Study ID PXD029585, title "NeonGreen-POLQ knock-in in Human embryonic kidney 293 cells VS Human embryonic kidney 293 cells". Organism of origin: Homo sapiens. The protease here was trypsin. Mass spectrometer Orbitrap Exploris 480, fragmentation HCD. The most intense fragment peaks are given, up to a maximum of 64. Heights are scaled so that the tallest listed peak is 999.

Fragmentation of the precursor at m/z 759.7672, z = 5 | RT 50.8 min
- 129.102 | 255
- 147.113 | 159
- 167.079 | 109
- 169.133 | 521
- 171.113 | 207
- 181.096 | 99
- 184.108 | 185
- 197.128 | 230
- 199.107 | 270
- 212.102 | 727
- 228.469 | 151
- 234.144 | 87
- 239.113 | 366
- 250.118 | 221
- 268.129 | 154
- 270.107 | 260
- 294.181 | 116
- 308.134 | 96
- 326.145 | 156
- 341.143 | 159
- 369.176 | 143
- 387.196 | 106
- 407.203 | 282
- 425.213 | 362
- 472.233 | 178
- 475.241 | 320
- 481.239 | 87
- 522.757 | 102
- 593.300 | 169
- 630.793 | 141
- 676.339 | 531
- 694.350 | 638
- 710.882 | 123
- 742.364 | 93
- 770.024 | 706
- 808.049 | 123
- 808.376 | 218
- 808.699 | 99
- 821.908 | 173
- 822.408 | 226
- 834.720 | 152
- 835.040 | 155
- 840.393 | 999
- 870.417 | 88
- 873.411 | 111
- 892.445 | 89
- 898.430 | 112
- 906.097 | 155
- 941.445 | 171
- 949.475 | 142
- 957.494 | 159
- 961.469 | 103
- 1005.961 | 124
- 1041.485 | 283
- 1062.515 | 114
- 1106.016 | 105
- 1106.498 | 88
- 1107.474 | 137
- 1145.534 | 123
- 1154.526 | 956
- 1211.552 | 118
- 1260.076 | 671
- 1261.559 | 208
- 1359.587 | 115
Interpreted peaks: {"y1 +K": 147.113, "y2 +S": 234.144, "y8": 949.475, "y8²⁺": 475.241, "y17²⁺": 941.445, "y18²⁺ +E": 1005.961, "y19²⁺ +A": 1041.485, "y20²⁺ +E": 1106.016, "y21²⁺ +P": 1154.526, "y21³⁺": 770.024, "y22²⁺ +N": 1211.552, "y23²⁺ +P": 1260.076, "y23³⁺": 840.393, "b2 +TH": 239.113, "b3 +S": 326.145, "b4 +V": 425.213, "b6 +PA": 593.300, "b7 +T": 694.350, "b9 +PT": 892.445, "b26³⁺": 873.411, "y1-H2O": 129.102, "y21-H2O²⁺": 1145.534, "b3-H2O": 308.134, "b4-H2O": 407.203, "b7-H2O": 676.339, "b8-H2O²⁺": 387.196, "b10-H2O": 961.469, "b10-H2O²⁺": 481.239, "b11-H2O": 1062.515, "internal VP-CO": 169.133, "internal TP-CO": 171.113, "internal TP-H2O": 181.096, "internal PN-CO": 184.108, "internal VP": 197.128, "internal TP": 199.107, "internal PN": 212.102, "internal PVP": 294.181, "internal NPE": 341.143}
Call: THSVPATPTSTPVPNPEAESSSKEGELDARDLEMSK
Posterior probability: 0.90
Monoisotopic mass: 3793.7952 Da
Backbone bonds with an ion: 17 of 35
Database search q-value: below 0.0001
Protein: Sororin (CDCA5, Q96FF9)
Organism: Homo sapiens
Observed mass: 3793.800 Da
Order not shown by the fragments: T1-H2, P5-A6, P8-T9, S10-V13, S20-E26, L27-D28, A29-M34